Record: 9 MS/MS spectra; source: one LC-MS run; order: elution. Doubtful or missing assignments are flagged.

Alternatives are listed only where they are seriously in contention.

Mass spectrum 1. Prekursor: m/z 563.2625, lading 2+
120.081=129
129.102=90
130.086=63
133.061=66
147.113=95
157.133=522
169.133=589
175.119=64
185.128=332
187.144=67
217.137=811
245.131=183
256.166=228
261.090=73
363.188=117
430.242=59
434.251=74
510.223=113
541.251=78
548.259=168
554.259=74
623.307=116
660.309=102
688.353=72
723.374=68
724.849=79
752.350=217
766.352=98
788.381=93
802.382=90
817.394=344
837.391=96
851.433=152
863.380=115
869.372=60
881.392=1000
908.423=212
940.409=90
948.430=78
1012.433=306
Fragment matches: y1 +K (147.113), y3 +SE (363.188), y4 +M[Oxidation] (510.223), y5 +I (623.307), y6 +E (752.350), y7 +E (881.392), y8 +M (1012.433), b2 +LM (245.131), y1-H2O (129.102), y1-NH3 (130.086), y6-CH4SO (688.353), y7-CH4SO (817.394), y7-H2O (863.380), y8-CH4SO (948.430), a2 (217.137), precursor-H2O++ (554.259), int(ME) (261.090)
Likeliest peptide: LMEEIM[Oxidation]SEK [99%]
Molecular formula: C46H80N10O18S2 | Share of listed intensity explained: 52% | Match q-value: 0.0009 | Order not shown by the fragments: S7-E8

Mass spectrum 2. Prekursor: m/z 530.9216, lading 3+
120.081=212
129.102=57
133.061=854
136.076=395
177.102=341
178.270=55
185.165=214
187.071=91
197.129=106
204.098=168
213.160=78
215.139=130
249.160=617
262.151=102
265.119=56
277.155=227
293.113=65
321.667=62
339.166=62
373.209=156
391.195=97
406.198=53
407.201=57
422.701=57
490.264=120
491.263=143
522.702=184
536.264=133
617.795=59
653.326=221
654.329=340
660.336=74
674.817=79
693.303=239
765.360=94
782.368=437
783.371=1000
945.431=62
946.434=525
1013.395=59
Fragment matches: y5 (491.263), y8++ +DTH (422.701), y10++ +NL (536.264), y11++ +Y (617.795), y12++ +N (674.817), b3-H2O (339.166), b8-H2O (945.431), a2 (215.139), imm(Y) (136.076)
Likeliest peptide: ELNYNLDTHASTGR [90%]
Molecular formula: C66H103N21O25 | Share of listed intensity explained: 14% | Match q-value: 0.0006 | Order not shown by the fragments: E1-L2, N5-L6, D7-H9, A10-R14

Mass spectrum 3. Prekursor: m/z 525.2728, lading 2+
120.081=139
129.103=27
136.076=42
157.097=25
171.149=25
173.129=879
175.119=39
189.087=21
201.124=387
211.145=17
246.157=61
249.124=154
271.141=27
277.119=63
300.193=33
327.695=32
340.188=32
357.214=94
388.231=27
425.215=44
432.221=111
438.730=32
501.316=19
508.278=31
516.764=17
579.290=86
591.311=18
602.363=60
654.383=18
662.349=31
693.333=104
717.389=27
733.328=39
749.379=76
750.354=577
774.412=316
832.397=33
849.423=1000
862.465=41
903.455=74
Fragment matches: y1 +R (175.119), y2 +A (246.157), y4 +GE (432.221), y5 +F (579.290), y6 +N (693.333), y7 +G (750.354), y8 +V (849.423), y8++ (425.215), b2 +TV (201.124), b3 +V (300.193), b4 +G (357.214), y7-NH3 (733.328), y8-NH3 (832.397), a2 (173.129), precursor-NH3++ (516.764), int(VG-CO) (129.103), int(VG) (157.097), int(VGN) (271.141), imm(F) (120.081)
Likeliest peptide: TVVGNFGEAR [99%]
Molecular formula: C45H72N14O15 | Share of listed intensity explained: 76% | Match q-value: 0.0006 | Order not shown by the fragments: T1-V2, G7-E8
Likely co-fragmented peptide: FEGDTLVNR (2+, m/z 525.76): b2 (277.119), y3 (388.231), y4 (501.316), y5 (602.363), y6 (717.389), y7 (774.412), y8 (903.455)

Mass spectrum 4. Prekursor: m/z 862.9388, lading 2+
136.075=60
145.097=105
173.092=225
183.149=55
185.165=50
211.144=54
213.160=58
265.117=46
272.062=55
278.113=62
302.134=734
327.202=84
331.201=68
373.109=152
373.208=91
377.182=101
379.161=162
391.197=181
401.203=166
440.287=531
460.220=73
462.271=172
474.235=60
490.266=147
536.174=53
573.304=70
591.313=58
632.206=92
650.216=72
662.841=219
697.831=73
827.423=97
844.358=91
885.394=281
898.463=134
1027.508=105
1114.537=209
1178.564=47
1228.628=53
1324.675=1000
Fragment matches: y4 (440.287), y10 (1027.508), y11 +S (1114.537), y13 +PL (1324.675), y13++ (662.841), b2 +TA (173.092), b3 +E (302.134), b4 +V (401.203), a2 (145.097), a4 (373.208), int(PL-CO) (183.149), int(PL) (211.144)
Likeliest peptide: TAEVPLSEASGQDPPVK [99%]
Molecular formula: C74H121N19O28 | Share of listed intensity explained: 57% | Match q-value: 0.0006 | Order not shown by the fragments: T1-A2, P5-L6, E8-D13, P14-K17

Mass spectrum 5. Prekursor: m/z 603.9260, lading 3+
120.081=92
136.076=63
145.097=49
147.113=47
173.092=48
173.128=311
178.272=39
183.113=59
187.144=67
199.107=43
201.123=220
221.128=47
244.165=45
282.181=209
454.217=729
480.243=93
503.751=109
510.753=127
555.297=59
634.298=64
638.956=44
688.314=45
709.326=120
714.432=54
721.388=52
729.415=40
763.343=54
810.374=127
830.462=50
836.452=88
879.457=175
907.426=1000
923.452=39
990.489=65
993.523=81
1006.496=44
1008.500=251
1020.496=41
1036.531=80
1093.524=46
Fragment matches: y5 (634.298), y6 +E (763.343), b2 +TV (201.123), b2-H2O (183.113), a2 (173.128)
Likeliest peptide: TVNEDVEEMEMEQAR [60%]

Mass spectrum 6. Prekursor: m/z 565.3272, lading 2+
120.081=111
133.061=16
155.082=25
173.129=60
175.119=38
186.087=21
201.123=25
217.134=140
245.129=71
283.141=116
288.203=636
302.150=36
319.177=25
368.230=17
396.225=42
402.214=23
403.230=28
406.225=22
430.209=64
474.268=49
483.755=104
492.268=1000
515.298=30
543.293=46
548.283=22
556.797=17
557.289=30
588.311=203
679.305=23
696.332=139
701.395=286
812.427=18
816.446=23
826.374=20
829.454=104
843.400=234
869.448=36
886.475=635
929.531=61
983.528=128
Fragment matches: y7 (816.446), y8 +L (929.531), b2 +TV (201.123), b9 (983.528), a2 (173.129)
Likeliest peptide: TVLEEQGLLK [90%]
Molecular formula: C50H88N12O17 | Share of listed intensity explained: 6% | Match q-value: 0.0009 | Order not shown by the fragments: T1-V2, E4-L9

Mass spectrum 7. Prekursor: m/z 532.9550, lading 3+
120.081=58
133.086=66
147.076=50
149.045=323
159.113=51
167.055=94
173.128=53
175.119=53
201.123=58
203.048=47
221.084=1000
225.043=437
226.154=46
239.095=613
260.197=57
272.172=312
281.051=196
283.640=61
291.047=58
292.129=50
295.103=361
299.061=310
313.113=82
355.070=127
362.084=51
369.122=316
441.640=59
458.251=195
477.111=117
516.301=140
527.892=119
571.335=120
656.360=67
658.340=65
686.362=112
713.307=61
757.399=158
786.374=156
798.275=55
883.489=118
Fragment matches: y2 +LK (260.197), y6 (658.340), y8 +PK (883.489), y12++ (656.360)
Likeliest peptide: GDLDISIPKPEGDLK [90%]
Molecular formula: C70H117N17O25 | Share of listed intensity explained: 5% | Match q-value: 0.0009 | Order not shown by the fragments: G1-L3, D4-I7, P8-K9, P10-D13, L14-K15

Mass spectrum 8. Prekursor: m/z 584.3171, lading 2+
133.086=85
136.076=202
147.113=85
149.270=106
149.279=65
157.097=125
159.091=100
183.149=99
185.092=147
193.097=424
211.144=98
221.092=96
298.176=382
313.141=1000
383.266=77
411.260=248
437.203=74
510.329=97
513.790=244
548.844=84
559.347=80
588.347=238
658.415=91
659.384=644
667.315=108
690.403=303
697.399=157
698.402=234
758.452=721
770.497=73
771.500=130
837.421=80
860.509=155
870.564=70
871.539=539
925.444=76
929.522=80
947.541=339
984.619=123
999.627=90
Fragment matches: y1 +K (147.113), y6 (690.403), y8 +GI (860.509), y9 +S (947.541), b2 +GY (221.092), y9-H2O (929.522), a2 (193.097), imm(Y) (136.076)
Likeliest peptide: GYSGISLETLK [90%]
Molecular formula: C52H86N12O18 | Share of listed intensity explained: 21% | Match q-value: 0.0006 | Order not shown by the fragments: G1-Y2, G4-I5, S6-L10
Likely co-fragmented peptide: SPILVATAVAAR (2+, m/z 584.86): b2 (185.092), b3 (298.176), b4 (411.260), b5 (510.329), y6 (588.347), y7 (659.384), y8 (758.452), y9 (871.539), y10 (984.619)

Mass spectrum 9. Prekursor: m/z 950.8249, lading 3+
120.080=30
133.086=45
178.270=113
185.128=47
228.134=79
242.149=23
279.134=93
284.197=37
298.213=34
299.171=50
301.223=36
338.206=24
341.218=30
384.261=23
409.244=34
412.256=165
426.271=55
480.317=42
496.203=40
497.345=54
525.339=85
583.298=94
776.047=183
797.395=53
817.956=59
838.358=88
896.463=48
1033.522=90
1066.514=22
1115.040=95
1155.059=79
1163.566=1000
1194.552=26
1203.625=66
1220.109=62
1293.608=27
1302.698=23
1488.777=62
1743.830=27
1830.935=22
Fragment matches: y4 (583.298), y6 +VD (797.395), y7 +V (896.463), y8 +H (1033.522), y10 +AV (1203.625), y11 +V (1302.698), y12 +W (1488.777), y15 +LND (1830.935), y18++ +GED (1066.514), y19++ +P (1115.040), y20++ +P (1163.566), y21++ +L (1220.109), b2 +LA (185.128), b3 +V (284.197), b4 +Q (412.256), b5 +L (525.339), y20-NH3++ (1155.059), a4 (384.261), a5 (497.345), int(VQ) (228.134), int(QL) (242.149), int(AVQ) (299.171), int(VQL) (341.218), int(PPGED) (496.203), imm(F) (120.080)
Likeliest peptide: LAVQLPPGEDLNDWVAVHVVDFFNR [99%]
Molecular formula: C132H196N34O37 | Share of listed intensity explained: 73% | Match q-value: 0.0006 | Order not shown by the fragments: L1-A2, G8-D10, L11-D13, A16-V17, V20-D21, F22-R25

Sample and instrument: Sample species: Mus musculus. The study asks which proteins bind the transcription factor RUNX1 in mouse leukemia cells and whether the interactions depend on HDAC1. Mouse CM+ (Cbfb-MYH11) leukemia cells were treated with the HDAC inhibitor entinostat or DMSO for 24 h, and nuclear lysates were immunoprecipitated with anti-RUNX1 antibody for label-free proteomics (four control and five treated replicates). The sample: strain: CM+ leukemia cells (Cbfb+/56M, Mx1-Cre+), mixed C57BL/6;129S background; material: leukemia cells, nuclear lysate; health: acute myeloid leukemia; treatment: vehicle (DMSO); time: 24 h; extract: anti-RUNX1 immunoprecipitation. Digestion protease: trypsin. Spectra from Orbitrap Fusion Lumos, fragmentation method HCD.